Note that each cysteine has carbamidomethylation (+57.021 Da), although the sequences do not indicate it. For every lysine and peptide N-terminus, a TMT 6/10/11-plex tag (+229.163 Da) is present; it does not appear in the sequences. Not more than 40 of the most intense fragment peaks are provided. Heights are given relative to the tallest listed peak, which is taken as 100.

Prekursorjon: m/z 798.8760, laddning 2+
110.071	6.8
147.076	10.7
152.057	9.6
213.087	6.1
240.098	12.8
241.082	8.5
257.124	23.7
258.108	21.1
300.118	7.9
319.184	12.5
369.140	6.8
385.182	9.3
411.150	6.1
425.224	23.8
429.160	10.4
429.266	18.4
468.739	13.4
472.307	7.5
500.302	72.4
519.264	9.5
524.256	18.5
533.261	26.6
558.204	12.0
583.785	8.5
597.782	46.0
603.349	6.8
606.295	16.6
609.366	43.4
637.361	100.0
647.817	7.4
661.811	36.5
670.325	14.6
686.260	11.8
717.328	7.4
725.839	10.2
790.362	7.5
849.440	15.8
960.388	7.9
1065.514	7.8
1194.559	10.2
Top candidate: GAAAHPDSEEQQQ
Posterior probability: 0.99
Other possibilities: nothing close
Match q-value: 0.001
Taxon: Homo sapiens
Observed mass: 1595.737 Da
Peptide ends: one end was not made by the enzyme
Order not shown by the fragments: G1-A3, P6-D7
Fragment assignments:
110.071	6.8 (H immonium)
147.076	10.7 (y1+)
152.057	9.6 (unassigned)
213.087	6.1 (int(PD))
240.098	12.8 (unassigned)
241.082	8.5 (unassigned)
257.124	23.7 (y2-H2O+)
258.108	21.1 (y2-NH3+)
300.118	7.9 (int(PDS))
319.184	12.5 (unassigned)
369.140	6.8 (unassigned)
385.182	9.3 (y3-H2O+)
411.150	6.1 (unassigned)
425.224	23.8 (b7++)
429.160	10.4 (int(PDSE))
429.266	18.4 (b3+)
468.739	13.4 (b8++)
472.307	7.5 (a4+)
500.302	72.4 (b4+)
519.264	9.5 (unassigned)
524.256	18.5 (b9-H2O++)
533.261	26.6 (b9++)
558.204	12.0 (int(PDSEE))
583.785	8.5 (unassigned)
597.782	46.0 (b10++)
603.349	6.8 (unassigned)
606.295	16.6 (unassigned)
609.366	43.4 (a5+)
637.361	100.0 (b5+)
647.817	7.4 (unassigned)
661.811	36.5 (b11++)
670.325	14.6 (unassigned)
686.260	11.8 (int(PDSEEQ))
717.328	7.4 (b12-NH3++)
725.839	10.2 (b12++)
790.362	7.5 (p-NH3++)
849.440	15.8 (b7+)
960.388	7.9 (y8+)
1065.514	7.8 (b9+)
1194.559	10.2 (b10+)

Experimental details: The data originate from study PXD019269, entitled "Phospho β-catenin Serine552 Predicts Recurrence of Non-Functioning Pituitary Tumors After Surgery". This one is from Homo sapiens. Sample conditions: material: pituitary tumour tissue; clinical group: non-functioning pituitary tumour; extract: TiO2 phosphopeptide enrichment; tmt channels: non-invasive/non-recurrent (126), invasive (127, 129), recurrent (130); fraction: bRPLC fraction 2. Peptides were generated by digestion with trypsin. For these measurements the instrument was LTQ Orbitrap and fragmentation was done by HCD.